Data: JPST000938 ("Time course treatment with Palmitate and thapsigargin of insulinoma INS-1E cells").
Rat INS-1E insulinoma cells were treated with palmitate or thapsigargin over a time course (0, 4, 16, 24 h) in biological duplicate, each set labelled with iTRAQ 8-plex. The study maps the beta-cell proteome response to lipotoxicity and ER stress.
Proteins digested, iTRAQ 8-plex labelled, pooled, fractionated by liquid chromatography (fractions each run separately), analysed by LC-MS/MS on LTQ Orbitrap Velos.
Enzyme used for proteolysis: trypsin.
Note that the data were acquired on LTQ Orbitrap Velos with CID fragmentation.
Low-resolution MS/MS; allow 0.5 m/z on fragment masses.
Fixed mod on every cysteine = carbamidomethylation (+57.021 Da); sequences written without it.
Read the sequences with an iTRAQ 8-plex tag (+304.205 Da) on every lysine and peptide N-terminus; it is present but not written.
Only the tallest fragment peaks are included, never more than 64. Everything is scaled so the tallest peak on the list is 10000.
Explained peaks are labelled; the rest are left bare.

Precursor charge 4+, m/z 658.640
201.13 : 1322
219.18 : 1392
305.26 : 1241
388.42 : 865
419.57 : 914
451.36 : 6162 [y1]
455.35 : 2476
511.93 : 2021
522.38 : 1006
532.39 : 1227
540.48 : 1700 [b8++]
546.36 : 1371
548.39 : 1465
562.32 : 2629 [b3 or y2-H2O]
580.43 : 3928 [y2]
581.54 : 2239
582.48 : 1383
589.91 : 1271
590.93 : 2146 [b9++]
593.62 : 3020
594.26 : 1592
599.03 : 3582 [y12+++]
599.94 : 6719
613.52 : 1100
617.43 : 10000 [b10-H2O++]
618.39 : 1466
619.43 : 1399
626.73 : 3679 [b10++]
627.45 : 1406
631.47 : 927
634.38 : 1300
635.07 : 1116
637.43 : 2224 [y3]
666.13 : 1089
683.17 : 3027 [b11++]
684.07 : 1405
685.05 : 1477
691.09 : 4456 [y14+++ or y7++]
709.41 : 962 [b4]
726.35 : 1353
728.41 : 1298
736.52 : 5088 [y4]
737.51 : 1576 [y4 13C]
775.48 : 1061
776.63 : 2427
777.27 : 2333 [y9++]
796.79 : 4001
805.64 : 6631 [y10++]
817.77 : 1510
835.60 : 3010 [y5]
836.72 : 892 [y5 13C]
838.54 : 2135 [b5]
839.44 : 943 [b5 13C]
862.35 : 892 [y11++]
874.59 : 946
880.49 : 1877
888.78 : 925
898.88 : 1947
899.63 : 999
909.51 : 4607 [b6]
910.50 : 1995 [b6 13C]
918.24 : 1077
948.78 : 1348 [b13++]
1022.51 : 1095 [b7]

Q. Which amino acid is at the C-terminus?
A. Lysine, written K.

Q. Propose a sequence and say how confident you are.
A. DAAFEALGTALKVVGEK [0.99]

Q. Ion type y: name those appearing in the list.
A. y1, y2, y3, y4, y5, y9, y10, y11 and y12.

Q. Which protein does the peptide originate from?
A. Cytoskeleton-associated protein 5 (Ckap5, A0A8I6ALB1, Rattus norvegicus), residues 457 to 473.

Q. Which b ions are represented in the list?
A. b4, b5, b6, b7, b8, b9, b10, b11 and b13.

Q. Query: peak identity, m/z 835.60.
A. Ion: y5. m/z: 835.60. Corresponds to the last 5 residues (VVGEK), charge 1+.